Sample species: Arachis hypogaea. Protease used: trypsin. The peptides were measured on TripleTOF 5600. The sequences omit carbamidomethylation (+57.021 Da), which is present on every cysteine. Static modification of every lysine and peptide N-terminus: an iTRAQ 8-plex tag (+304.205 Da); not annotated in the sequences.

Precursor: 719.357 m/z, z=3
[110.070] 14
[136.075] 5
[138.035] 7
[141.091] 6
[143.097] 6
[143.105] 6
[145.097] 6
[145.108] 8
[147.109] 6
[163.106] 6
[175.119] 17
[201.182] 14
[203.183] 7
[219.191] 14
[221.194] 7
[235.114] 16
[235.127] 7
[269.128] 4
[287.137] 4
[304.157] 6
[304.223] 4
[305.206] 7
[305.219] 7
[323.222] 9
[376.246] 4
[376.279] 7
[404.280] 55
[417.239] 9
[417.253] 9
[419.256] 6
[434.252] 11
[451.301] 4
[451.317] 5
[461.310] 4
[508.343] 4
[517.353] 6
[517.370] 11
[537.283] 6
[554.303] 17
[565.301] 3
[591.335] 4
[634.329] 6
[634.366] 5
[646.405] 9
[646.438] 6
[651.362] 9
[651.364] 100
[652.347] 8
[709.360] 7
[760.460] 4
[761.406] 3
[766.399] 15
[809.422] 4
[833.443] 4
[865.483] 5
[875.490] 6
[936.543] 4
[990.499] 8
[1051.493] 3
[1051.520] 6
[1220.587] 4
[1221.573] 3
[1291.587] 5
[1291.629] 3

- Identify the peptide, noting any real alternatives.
  VLENDDDDAVDPHLER
How sure: firm, 99%

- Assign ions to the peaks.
  y1 = 175.119; y2 = 304.157; y3 = 417.239; y4 = 554.303; y5 = 651.362; y6 = 766.399; y9 = 1051.520; b1 = 404.280; b2 = 517.370; b3 = 646.405; b4 = 760.460; b5 = 875.490; b6 = 990.499; b9 = 1291.587; y2-NH3 = 287.137; y4-NH3 = 537.283; y5-NH3 = 634.329; a1 = 376.279; immonium H = 110.070

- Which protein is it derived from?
  FACT complex subunit SSRP1 (Ahy_B10g105445, A0A444X808), residues 454 to 469.

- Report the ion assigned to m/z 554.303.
  The annotation at m/z 554.303 is y4, which stands for the last 4 residues (HLER), charge 1+.